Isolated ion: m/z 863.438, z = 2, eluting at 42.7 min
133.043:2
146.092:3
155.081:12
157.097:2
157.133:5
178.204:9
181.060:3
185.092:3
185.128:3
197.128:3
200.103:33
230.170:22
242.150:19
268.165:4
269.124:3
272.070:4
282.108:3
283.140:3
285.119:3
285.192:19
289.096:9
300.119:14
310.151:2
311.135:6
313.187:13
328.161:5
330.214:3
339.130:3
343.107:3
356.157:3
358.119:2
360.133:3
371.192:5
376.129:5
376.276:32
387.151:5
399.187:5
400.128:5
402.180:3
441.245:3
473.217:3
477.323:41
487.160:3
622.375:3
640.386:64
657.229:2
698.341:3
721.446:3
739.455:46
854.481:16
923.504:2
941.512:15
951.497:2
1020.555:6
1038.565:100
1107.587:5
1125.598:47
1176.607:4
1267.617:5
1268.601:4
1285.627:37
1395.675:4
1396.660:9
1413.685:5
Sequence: AGALQC[Carbamidomethyl]SPSDVYTK[TMT6plex], 0.99
Formula: C71[13C]4H121N18[15N]O25S | Calculated monoisotopic mass: 1724.8606 Da | Explained intensity: 87% | Measured neutral mass: 1724.861 Da | Residues the ladder does not order: A1-A3
Peak assignments: imm. C(cam) = 133.043 | int SP-CO = 157.097 | int AL-CO = 157.133 | int SP = 185.092 | int AL = 185.128 | b3 = 200.103 | cleaved tag = 230.170 | int LQ = 242.150 | int PSD-H2O = 282.108 | a4 = 285.192 | int QC[Carbamidomethyl] = 289.096 | int PSD = 300.119 | b4 = 313.187 | int QC[Carbamidomethyl]S-H2O = 358.119 | int QC[Carbamidomethyl]S = 376.129 | y1 = 376.276 | int SPSD = 387.151 | int PSDV = 399.187 | int LQC[Carbamidomethyl] = 402.180 | b5 = 441.245 | int ALQC[Carbamidomethyl] = 473.217 | y2 = 477.323 | y3-H2O = 622.375 | y3 = 640.386 | y10-H2O^2+ = 698.341 | y4-H2O = 721.446 | y4 = 739.455 | y5 = 854.481 | y6-H2O = 923.504 | y6 = 941.512 | y7-H2O = 1020.555 | y7 = 1038.565 | y8-H2O = 1107.587 | y8 = 1125.598 | y9-H2O = 1267.617 | y9-NH3 = 1268.601 | y9 = 1285.627 | y10-H2O = 1395.675 | y10-NH3 = 1396.660 | y10 = 1413.685

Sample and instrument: Sample from Mus musculus. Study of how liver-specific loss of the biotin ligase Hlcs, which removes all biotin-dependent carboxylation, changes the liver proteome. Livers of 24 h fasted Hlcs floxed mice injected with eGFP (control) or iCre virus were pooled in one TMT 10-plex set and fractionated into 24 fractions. The proteins were cleaved with trypsin. Instrument: Orbitrap Fusion Lumos; fragmentation: HCD.